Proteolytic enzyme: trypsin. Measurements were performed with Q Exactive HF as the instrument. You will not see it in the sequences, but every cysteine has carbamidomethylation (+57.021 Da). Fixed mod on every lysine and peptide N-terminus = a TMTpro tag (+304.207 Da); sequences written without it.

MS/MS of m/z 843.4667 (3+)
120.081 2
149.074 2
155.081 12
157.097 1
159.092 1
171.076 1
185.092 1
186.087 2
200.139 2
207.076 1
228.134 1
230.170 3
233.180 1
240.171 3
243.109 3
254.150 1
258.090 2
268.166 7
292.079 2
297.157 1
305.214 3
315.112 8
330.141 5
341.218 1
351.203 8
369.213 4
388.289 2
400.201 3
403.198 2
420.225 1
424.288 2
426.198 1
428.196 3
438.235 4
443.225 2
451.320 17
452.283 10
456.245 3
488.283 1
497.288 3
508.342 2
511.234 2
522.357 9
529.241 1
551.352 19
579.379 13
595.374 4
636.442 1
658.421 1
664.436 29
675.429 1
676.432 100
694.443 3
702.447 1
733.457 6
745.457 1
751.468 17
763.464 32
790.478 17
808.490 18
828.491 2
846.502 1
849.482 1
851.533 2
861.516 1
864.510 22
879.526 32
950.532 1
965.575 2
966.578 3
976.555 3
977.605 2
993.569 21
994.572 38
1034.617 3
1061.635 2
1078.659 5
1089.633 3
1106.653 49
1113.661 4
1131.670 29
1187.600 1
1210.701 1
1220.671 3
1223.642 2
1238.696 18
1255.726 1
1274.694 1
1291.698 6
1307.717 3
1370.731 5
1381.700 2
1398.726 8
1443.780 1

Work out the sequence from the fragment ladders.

The precursor at m/z 843.4667 with charge 3+ has a neutral mass of 2527.378 Da.

The y-ion series, read from the C-terminus, with a start of 19.018 (water plus a proton):
y1 451.320: +432.302 = K(+304.21)
y2 522.357: +71.037 = A
y3 579.379: +57.022 = G
y4 676.432: +97.053 = P
y5 763.464: +87.032 = S
y6 864.510: +101.046 = T
y7 977.605: +113.095 = L/I
y8 1034.617: +57.012 = G
y9 1131.670: +97.053 = P
y10 1291.698: +160.028 = C(+57.02)
What is left from the last y ion to MH+: 1236.69 = a gap that this step does not resolve

The b series goes from the N-terminus, and its starting value is a proton (1.007):
b1 452.283: +451.276 = F with the terminal +304.21
b2 551.352: +99.069 = V
b3 664.436: +113.084 = L/I
b4 751.468: +87.032 = S
b5 808.490: +57.022 = G
b6 879.526: +71.036 = A
b7 993.569: +114.043 = N
b8 1106.653: +113.084 = L/I

b 1106.653 plus y 1291.698 differs from the neutral mass plus two protons by 131.04 = M

The peptide in the match is FVLSGANIMCPGLTSPGAK, at 2527.379 Da by calculation. These steps cannot tell L from I.

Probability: 99%
Annotation: 676.432 y4+ | 1106.653 b8+ | 879.526 b6+ | 763.464 y5+ | 664.436 b3+ | 1131.670 y9+ | 864.510 y6+ | 993.569 b7+ | 551.352 b2+ | 808.490 b5+ | 790.478 b5-H2O+ | 451.320 y1+ | 751.468 b4+ | 579.379 y3+ | 155.081 internal-PG | 452.283 b1+ | 522.357 y2+ | 315.112 internal-CPG | 268.166 internal-PGL | 733.457 b4-H2O+ | 1291.698 y10+ | 330.141 internal-SGAN | 1078.659 a8+ | 1113.661 y9-H2O+ | 369.213 internal-PGLT | 1034.617 y8+ | 305.214 cleaved tag | 1089.633 b8-NH3+ | 1220.671 b9-NH3+ | 243.109 internal-GAN | 456.245 internal-PGLTS | 428.196 internal-CPGL | 851.533 a6+ | 120.081 imm F | 977.605 y7+ | 186.087 internal-AN | 292.079 internal-MC | 200.139 internal-NI-CO | 965.575 a7+ | 258.090 internal-CP | 424.288 a1+ | 157.097 internal-SP-CO | 658.421 y4-H2O+ | 861.516 b6-H2O+ | 846.502 y6-H2O+ | 745.457 y5-H2O+ | 228.134 internal-NI | 636.442 a3+ | 185.092 internal-SP